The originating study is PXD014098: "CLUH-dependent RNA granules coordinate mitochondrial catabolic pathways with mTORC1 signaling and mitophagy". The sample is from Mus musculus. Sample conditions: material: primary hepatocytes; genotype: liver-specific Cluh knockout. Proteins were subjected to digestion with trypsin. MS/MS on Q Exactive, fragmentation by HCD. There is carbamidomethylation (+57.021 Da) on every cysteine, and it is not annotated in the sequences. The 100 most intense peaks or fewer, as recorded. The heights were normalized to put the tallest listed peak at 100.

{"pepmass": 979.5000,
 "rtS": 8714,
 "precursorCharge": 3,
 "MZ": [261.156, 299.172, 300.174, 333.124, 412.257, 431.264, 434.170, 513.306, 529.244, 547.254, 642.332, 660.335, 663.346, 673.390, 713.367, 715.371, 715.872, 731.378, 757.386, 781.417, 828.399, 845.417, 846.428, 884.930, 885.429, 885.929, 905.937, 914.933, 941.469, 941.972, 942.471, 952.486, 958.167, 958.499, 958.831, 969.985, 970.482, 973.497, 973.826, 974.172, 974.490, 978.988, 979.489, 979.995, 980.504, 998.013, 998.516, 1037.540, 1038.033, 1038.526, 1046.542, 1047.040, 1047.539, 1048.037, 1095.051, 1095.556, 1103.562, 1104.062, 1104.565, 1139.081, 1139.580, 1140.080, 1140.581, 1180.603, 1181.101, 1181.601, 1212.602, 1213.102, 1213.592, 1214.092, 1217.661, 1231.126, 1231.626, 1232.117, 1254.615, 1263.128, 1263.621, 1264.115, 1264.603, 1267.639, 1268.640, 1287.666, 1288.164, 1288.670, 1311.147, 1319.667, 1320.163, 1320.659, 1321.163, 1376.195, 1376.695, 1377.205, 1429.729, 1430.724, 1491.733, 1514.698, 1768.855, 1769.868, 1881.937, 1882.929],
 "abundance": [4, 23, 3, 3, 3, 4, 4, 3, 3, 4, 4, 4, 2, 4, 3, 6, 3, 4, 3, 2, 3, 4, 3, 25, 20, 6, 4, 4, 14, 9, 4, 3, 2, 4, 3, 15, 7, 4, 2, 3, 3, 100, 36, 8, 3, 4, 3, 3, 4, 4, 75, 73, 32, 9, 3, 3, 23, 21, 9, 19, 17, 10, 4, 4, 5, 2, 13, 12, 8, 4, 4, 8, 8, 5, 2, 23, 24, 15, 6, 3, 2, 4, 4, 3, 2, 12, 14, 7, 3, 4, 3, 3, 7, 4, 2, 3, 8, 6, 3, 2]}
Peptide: GQILTM[Oxidation]ANPIIGN[Ammonia-loss]GGAPDTTARDELGLNK (leaning, 70%)
Observed mass: 2935.478 Da
Marked peaks: 1046.542 = y21++ | 1047.040 = y21++ iso1 | 1047.539 = y21++ iso2 | 884.930 = y18++ | 1263.621 = y25++ iso1 | 1263.128 = y25++ | 1103.562 = y22++ | 299.172 = b3+ | 1104.062 = y22++ iso1 | 885.429 = y18++ iso1 | 1139.081 = y23++ | 1139.580 = y23++ iso1 | 1264.115 = y25++ iso2 | 941.469 = y19++ | 1320.163 = y26++ iso1 | 1212.602 = y24++ | 1213.102 = y24++ iso1 | 1319.667 = y26++ | 1140.080 = y23++ iso2 | 1048.037 = y21++ iso3 | 941.972 = y19++ iso1 | 1104.565 = y22++ iso2 | 1768.855 = y18+ | 1231.126 = y25-CH4SO++ | 1231.626 = y25-CH4SO++ iso1 | 1320.659 = y26++ iso2 | 1429.729 = y13+ | 715.371 = y13++ | 885.929 = y18++ iso2 | 1769.868 = y18+ iso1 | 1181.101 = y24-CH4SO++ iso1 | 1232.117 = y25-CH4SO++ iso2 | 1217.661 = y11+ | 1288.164 = y26-CH4SO++ iso1 | 845.417 = b8+ | 1180.603 = y24-CH4SO++ | 973.497 = p-H2O+++ | 1430.724 = y13+ iso1 | 1038.033 = y21-NH3++ | 261.156 = y2+ | 1140.581 = y23++ iso3 | 942.471 = y19++ iso2 | 998.013 = y20++ | 1038.526 = y21-NH3++ iso1 | 1287.666 = y26-CH4SO++ | 958.499 = p-CH4SO+++ iso1 | 431.264 = y4+ | 660.335 = b6+ | 434.170 = TM[Oxidation]AN internal | 1376.195 = y27++ | 642.332 = b6-H2O+ | 731.378 = b7+ | 673.390 = y6+ | 1881.937 = y19+ | 300.174 = b3+ iso1 | 1321.163 = y26++ iso3 | 1376.695 = y27++ iso1 | 828.399 = b8-NH3+ | 998.516 = y20++ iso1 | 412.257 = b4+ | 513.306 = b5+ | 846.428 = b8+ iso1 | 1095.051 = y22-NH3++ | 1037.540 = b10-H2O+ | 715.872 = y13++ iso1 | 333.124 = M[Oxidation]AN internal | 713.367 = b7-H2O+ | 1095.556 = y22-NH3++ iso1 | 1377.205 = y27++ iso2 | 958.831 = p-CH4SO+++ iso2 | 1288.670 = y26-CH4SO++ iso2 | 1882.929 = y19+ iso1 | 1311.147 = y26-NH3++ | 958.167 = p-CH4SO+++ | 973.826 = p-H2O+++ iso1 | 781.417 = b8-CH4SO+ | 1181.601 = y24-CH4SO++ iso2